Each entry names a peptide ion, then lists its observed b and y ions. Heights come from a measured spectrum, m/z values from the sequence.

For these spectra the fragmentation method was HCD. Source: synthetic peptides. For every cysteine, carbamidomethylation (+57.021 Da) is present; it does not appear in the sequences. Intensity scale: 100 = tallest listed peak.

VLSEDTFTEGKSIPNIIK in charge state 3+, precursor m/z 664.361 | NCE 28
<peaks>
147.113 (3%) y1
187.144 (1%) y3++
213.160 (16%) b2
260.197 (4%) y2
300.192 (2%) b3
373.281 (1%) y3
485.308 (1%) y9++
487.324 (1%) y4
549.830 (1%) y10++
584.377 (10%) y5
600.353 (2%) y11++
673.888 (2%) y12++
697.461 (1%) y6
724.411 (7%) y13++
781.925 (10%) y14++
784.493 (4%) y7
846.446 (9%) y15++
866.444 (1%) b16++
889.962 (100%) y16++
893.425 (1%) b8
912.588 (1%) y8
946.504 (15%) y17++
969.609 (4%) y9
1098.652 (2%) y10
1199.699 (3%) y11
1346.768 (1%) y12
</peaks>

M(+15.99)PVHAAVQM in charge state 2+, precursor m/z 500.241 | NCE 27
<peaks>
150.058 (43%) y1
245.095 (2%) b2
276.634 (5%) b5++
278.117 (19%) y2
312.152 (31%) b6++
344.164 (4%) b3
361.686 (26%) b7++
377.185 (4%) y3
425.716 (33%) b8++
481.223 (6%) b4
552.260 (9%) b5
623.297 (66%) b6
722.365 (100%) b7
755.387 (3%) y7
850.424 (33%) b8
</peaks>

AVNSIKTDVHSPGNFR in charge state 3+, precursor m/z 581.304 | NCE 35
<peaks>
171.113 (22%) b2
175.119 (12%) y1
285.156 (8%) b3
295.656 (10%) y5++
322.187 (3%) y2
339.172 (1%) y6++
372.188 (11%) b4
407.701 (14%) y7++
415.224 (1%) b8++
436.230 (3%) y3
485.272 (2%) b5
493.252 (9%) y4
514.749 (2%) y9++
533.288 (4%) b10++
565.273 (7%) y10++
576.804 (2%) b11++
590.305 (100%) y5
613.367 (1%) b6
629.320 (17%) y11++
677.337 (67%) y6
685.862 (6%) y12++
714.414 (2%) b7
729.378 (5%) y13++
786.400 (8%) y14++
814.395 (19%) y7
829.441 (12%) b8
913.464 (8%) y8
928.510 (9%) b9
1028.491 (7%) y9
1065.569 (1%) b10
1129.538 (12%) y10
1152.601 (1%) b11
1257.633 (5%) y11
</peaks>

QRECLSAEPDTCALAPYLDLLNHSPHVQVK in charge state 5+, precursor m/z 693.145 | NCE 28
<peaks>
147.113 (14%) y1
246.181 (6%) y2
285.167 (3%) b2
287.624 (6%) b4++
311.175 (4%) y8+++
344.166 (6%) b5++
374.240 (10%) y3
387.682 (11%) b6++
423.200 (8%) b7++
466.259 (3%) y8++
473.308 (6%) y4
487.722 (10%) b8++
500.616 (3%) y13+++
523.281 (5%) y9++
574.240 (16%) b4
579.823 (8%) y10++
587.321 (46%) y15+++
636.365 (12%) y11++
672.374 (4%) y18+++
687.324 (28%) b5
693.878 (83%) y12++
707.420 (21%) y6
750.420 (17%) y13++
759.819 (7%) b13++
774.356 (18%) b6
794.452 (19%) y7
830.093 (29%) y22+++
831.952 (19%) y14++
845.393 (33%) b7
880.478 (100%) y15++
915.997 (41%) y16++
931.511 (14%) y8
972.539 (21%) y17++
974.436 (54%) b8
1008.057 (8%) y18++
1045.554 (7%) y9
1088.073 (6%) y19++
1138.596 (5%) y20++
1158.638 (7%) y10
1759.949 (4%) y15
</peaks>